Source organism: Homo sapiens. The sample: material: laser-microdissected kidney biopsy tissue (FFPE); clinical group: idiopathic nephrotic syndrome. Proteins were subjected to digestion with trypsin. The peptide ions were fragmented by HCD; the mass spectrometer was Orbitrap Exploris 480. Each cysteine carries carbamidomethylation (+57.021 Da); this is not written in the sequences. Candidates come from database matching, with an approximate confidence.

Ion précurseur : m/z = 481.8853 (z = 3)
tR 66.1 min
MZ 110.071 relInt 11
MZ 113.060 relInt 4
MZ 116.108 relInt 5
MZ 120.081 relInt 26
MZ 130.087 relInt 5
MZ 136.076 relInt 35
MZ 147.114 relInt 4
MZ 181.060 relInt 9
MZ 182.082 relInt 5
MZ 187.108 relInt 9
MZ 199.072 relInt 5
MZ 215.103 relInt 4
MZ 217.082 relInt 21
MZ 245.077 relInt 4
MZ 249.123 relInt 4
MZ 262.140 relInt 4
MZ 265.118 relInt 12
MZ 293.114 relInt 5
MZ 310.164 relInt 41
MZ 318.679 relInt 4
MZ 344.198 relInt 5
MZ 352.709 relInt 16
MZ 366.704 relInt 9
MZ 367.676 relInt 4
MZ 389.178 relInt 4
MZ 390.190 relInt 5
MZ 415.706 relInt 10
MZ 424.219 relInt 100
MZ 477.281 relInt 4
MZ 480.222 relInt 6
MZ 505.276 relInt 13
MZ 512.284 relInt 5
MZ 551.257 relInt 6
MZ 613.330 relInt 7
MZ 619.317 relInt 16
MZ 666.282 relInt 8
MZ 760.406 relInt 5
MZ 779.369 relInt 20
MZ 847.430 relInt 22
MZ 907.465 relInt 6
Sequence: DEYEFFTHLDK
Match confidence: 99%
Also possible: none in contention
Modified residues: none; Chemical formula: C67H90N14O22; Precursor error: -0.9 ppm; Cleavages seen: 7 of 10; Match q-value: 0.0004; From protein: Phenylalanine-4-hydroxylase (PAH, P00439); Position in protein: 75-85; Organism: Homo sapiens; Precursor neutral mass: 1442.634 Da; Order not shown by the fragments: D1-E2, Y3-E4, H8-L9
Labelled peaks: 147.114 (y(1)), 262.140 (y(2)), 512.284 (y(4)), 613.330 (y(5)), 760.406 (y(6)), 907.465 (y(7)), 245.077 (b(2)), 130.087 (y(1)-NH3), 217.082 (a(2)), 110.071 (H immonium), 120.081 (F immonium), 136.076 (Y immonium)